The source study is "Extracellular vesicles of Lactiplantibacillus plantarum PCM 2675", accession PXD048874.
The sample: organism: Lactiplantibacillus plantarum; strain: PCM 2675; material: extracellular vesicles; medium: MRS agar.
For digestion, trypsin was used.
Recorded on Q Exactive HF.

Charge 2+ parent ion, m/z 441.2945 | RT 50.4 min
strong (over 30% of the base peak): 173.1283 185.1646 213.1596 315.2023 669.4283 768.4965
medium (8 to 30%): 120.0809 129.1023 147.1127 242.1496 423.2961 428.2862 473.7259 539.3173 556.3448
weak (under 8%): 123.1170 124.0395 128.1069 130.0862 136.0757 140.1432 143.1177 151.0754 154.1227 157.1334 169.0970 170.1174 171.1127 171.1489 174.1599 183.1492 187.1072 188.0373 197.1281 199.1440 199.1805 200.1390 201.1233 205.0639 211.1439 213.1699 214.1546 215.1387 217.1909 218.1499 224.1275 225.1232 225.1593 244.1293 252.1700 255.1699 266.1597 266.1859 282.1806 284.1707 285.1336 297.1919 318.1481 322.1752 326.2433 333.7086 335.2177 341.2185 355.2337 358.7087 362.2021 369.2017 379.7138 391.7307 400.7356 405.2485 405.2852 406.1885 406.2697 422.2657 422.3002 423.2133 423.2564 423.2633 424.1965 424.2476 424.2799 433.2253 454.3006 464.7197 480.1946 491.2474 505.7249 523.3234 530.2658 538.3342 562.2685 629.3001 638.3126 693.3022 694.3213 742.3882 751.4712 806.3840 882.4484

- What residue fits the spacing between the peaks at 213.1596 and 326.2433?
  The separation is 113.0837, consistent with leucine or isoleucine (L/I) at residue mass 113.0841.

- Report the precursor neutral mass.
  880.574 Da = 2 × (m/z − 1.00728).

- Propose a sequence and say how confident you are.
  1) IVIQLPAK	0.99

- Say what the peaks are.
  [(129.1023, "y1-H2O"), (130.0862, "y1-NH3"), (147.1127, "y1"), (169.0970, "int PA"), (183.1492, "int LP-CO"), (185.1646, "a2"), (200.1390, "y2-H2O"), (201.1233, "y2-NH3"), (211.1439, "int LP"), (213.1596, "b2"), (214.1546, "int IQ-CO"), (218.1499, "y2"), (242.1496, "int IQ"), (282.1806, "int LPA"), (297.1919, "y3-H2O"), (315.2023, "y3"), (326.2433, "b3"), (335.2177, "y6^2+"), (341.2185, "int VIQ"), (355.2337, "int IQL"), (428.2862, "y4"), (454.3006, "b4"), (539.3173, "y5-NH3"), (556.3448, "y5"), (669.4283, "y6"), (751.4712, "y7-NH3"), (768.4965, "y7")]

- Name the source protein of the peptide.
  DUF2207 domain-containing protein (OOJ94_12005, A0AAX6LG88, Lactiplantibacillus pentosus), residues 169 to 176; number of other genes with the same peptide: 9.

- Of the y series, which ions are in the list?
  y1, y2, y3, y4, y5, y6 and y7.